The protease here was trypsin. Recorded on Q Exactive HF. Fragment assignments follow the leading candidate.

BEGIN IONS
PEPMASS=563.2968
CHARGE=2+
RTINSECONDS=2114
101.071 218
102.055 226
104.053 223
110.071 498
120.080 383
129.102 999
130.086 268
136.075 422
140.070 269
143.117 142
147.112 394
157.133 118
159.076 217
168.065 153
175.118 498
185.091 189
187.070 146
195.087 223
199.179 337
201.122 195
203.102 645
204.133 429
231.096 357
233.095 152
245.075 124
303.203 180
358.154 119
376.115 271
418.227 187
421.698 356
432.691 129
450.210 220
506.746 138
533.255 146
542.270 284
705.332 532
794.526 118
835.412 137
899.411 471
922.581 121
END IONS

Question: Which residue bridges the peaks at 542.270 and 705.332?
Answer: It works out to 163.062, which fits tyrosine (Y) (residue mass 163.063).

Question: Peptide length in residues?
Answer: Peptide length = 9 residues.

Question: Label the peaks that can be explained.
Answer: 175.12 y1, 542.27 y4, 705.33 y5, 421.70 y6++, 899.41 y7, 450.21 y7++, 506.75 y8++, 199.18 a2, 110.07 H immonium, 120.08 F immonium, 136.08 Y immonium

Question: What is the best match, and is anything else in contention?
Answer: ILGHYYGFR
Confidence: 0.99
Another precursor seems to contribute: TEMEDLMSSKDDVGK (3+, m/z 562.25): 147.11 y1, 204.13 y2, 231.10 b2, 303.20 y3, 418.23 y4, 533.26 y5, 835.41 y8